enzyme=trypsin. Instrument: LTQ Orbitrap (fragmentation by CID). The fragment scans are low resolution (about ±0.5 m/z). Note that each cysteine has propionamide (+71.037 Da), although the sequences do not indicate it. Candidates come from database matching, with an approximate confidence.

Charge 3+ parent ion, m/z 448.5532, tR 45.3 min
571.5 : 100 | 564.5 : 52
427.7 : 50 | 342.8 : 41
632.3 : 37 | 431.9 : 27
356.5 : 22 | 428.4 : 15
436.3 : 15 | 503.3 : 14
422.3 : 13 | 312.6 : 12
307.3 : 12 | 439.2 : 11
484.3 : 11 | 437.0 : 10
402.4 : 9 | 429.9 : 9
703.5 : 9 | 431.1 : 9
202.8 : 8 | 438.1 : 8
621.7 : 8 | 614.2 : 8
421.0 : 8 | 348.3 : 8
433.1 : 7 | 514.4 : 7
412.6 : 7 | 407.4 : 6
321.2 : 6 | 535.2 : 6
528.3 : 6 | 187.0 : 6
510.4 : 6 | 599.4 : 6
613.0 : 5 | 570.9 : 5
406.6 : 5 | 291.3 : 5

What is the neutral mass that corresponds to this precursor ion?
The m/z less the proton mass (1.00728), all multiplied by 3, is 1342.638 Da.

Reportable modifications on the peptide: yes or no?
Nope.

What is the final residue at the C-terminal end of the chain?
The residue is lysine (K).

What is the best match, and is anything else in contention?
TTCTGVEMFRK - 98%

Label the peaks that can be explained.
291.3: y4^2; 484.3: y8^2; 571.5: y9^2; 621.7: y10^2; 535.2: b5; 599.4: b10^2